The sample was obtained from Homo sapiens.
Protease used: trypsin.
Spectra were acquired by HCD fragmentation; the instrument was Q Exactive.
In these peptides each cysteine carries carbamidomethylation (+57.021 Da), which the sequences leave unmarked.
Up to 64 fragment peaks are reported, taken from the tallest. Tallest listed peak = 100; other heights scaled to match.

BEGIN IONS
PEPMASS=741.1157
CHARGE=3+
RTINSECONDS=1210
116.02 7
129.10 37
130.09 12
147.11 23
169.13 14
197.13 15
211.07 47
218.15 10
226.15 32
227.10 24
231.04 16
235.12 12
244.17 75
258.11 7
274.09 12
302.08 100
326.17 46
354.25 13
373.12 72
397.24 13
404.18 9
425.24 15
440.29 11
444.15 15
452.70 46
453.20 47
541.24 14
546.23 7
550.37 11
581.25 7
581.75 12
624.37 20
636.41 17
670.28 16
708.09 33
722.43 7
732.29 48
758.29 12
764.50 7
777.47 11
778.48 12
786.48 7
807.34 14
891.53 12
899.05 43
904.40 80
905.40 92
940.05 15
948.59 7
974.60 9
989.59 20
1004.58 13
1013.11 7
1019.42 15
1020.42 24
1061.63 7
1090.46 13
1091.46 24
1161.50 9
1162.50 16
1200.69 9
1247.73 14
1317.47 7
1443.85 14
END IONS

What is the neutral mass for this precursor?
First m/z − 1.00728, then × 3: 2220.325 Da.

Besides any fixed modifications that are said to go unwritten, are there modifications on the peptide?
Negative.

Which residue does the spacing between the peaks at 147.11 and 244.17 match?
The peaks are 97.06 apart, matching proline (P) with residue mass 97.05.

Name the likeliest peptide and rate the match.
1. VPEVPKKPVPEEKKPVPVPK 0.99

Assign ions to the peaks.
129.10 [y1-H2O], 130.09 [y1-NH3], 147.11 [y1], 169.13 [a2], 197.13 [b2], 226.15 [y2-H2O], 244.17 [y2], 326.17 [b3], 354.25 [int. PKK], 397.24 [a4], 425.24 [b4], 440.29 [y4], 550.37 [int. PKKPV], 624.37 [y11²⁺], 636.41 [y6], 708.09 [y19³⁺], 722.43 [y13²⁺], 764.50 [y7], 777.47 [y14-H2O²⁺], 778.48 [b7], 786.48 [y14²⁺], 891.53 [b16²⁺], 899.05 [y16²⁺], 940.05 [b17²⁺], 948.59 [y17²⁺], 974.60 [b9], 989.59 [b18²⁺], 1013.11 [y18²⁺], 1061.63 [y19²⁺], 1200.69 [b11], 1247.73 [y11], 1443.85 [y13]